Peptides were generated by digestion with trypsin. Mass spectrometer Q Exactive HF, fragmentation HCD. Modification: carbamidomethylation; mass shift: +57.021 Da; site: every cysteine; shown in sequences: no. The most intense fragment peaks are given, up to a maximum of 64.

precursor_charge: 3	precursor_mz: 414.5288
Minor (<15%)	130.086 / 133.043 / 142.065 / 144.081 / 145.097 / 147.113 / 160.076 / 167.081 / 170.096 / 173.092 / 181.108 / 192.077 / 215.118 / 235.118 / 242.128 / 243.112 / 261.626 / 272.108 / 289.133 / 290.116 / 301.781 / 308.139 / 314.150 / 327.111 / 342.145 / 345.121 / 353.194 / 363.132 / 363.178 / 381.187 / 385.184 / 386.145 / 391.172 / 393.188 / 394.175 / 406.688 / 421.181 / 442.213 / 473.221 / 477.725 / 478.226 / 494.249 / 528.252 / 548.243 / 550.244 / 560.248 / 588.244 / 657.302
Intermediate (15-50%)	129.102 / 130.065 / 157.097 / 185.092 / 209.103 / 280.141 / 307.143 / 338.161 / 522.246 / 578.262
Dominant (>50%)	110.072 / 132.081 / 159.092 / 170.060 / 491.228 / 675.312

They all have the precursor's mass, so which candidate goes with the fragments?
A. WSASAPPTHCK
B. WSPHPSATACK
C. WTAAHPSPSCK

Option C. Matches (b and y ions) = 4 for A, 4 for B and 12 for C.

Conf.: very strong
Peak identities: 110.072 (imm. H) | 129.102 (y1-18) | 130.086 (y1-17) | 133.043 (imm. C(cam)) | 145.097 (int(TA-28)) | 147.113 (y1) | 157.097 (int(PS-28)) | 159.092 (imm. W) | 167.081 (int(PS-18)) | 173.092 (int(TA)) | 181.108 (int(AH-28)) | 185.092 (int(PS)) | 209.103 (int(AH)) | 235.118 (int(HP)) | 280.141 (int(AAH)) | 289.133 (y2-18) | 290.116 (y2-17) | 307.143 (y2) | 327.111 (int(PSC-18)) | 338.161 (y6(2+)) | 345.121 (int(PSC)) | 381.187 (int(TAAH)) | 393.188 (int(AHPS)) | 394.175 (y3) | 406.688 (y7(2+)) | 442.213 (y8(2+)) | 473.221 (y4-18) | 477.725 (y9(2+)) | 491.228 (y4) | 528.252 (y10(2+)) | 548.243 (b10(2+)) | 560.248 (y5-18) | 578.262 (y5) | 657.302 (y6-18) | 675.312 (y6)